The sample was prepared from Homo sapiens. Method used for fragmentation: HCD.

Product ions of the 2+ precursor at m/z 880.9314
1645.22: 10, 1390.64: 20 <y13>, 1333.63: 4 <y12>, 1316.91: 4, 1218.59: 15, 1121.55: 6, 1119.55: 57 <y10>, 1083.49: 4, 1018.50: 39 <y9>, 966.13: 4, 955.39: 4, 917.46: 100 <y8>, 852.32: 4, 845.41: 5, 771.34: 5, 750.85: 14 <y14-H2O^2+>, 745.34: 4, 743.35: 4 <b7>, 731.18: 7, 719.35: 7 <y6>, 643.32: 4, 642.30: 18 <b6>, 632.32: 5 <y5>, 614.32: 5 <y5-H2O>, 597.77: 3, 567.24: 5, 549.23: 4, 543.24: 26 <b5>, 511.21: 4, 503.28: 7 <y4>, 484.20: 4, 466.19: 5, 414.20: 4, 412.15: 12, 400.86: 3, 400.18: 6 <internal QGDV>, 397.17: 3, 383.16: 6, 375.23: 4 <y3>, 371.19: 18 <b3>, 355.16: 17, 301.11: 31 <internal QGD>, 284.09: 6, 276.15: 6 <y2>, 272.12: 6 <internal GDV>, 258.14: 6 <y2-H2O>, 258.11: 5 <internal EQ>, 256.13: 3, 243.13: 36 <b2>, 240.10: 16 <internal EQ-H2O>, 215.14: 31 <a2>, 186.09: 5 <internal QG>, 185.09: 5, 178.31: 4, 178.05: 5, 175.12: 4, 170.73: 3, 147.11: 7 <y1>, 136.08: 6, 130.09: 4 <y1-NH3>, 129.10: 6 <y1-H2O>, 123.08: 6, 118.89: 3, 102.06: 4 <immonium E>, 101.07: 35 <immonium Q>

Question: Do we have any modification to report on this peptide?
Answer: Nope.

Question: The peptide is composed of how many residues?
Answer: Residue count: 16.

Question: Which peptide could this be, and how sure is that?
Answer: LEQGDVTTPTSEQVEK
Match confidence: 99%
Alternative assignments: none